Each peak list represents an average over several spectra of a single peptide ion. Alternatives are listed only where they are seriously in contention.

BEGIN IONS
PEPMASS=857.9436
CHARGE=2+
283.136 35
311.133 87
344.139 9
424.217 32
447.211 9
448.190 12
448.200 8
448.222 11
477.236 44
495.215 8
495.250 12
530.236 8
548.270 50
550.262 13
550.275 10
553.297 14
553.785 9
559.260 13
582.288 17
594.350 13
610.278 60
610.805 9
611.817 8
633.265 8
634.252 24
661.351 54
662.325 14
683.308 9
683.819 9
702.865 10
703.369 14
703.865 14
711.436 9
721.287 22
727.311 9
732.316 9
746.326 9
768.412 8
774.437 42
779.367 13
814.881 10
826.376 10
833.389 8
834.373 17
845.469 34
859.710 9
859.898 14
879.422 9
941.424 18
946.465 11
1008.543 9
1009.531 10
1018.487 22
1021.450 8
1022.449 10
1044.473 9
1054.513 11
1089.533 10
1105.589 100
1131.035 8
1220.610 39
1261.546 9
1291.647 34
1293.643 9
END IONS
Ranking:
1) YFIADPYALLAGASSR (secure)
Molecular formula: C80H119N19O23
Calculated monoisotopic mass: 1713.8726 Da
Bond coverage: 10 of 15
Identified fragments: [(283.136, "a2"), (311.133, "b2"), (424.217, "b3"), (447.211, "internal FIAD"), (477.236, "y5"), (495.250, "b4"), (548.270, "y6"), (553.297, "y11(2+)"), (582.288, "a5"), (610.278, "b5"), (610.805, "y12(2+)"), (661.351, "y7"), (702.865, "y14(2+)"), (703.369, "y14(2+) iso1"), (703.865, "y14(2+) iso2"), (774.437, "y8"), (845.469, "y9"), (941.424, "b8"), (1008.543, "y10"), (1009.531, "y10 iso1"), (1054.513, "b9"), (1105.589, "y11"), (1220.610, "y12"), (1291.647, "y13")]

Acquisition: Organism(s): Zea mays. The data were collected using CID fragmentation.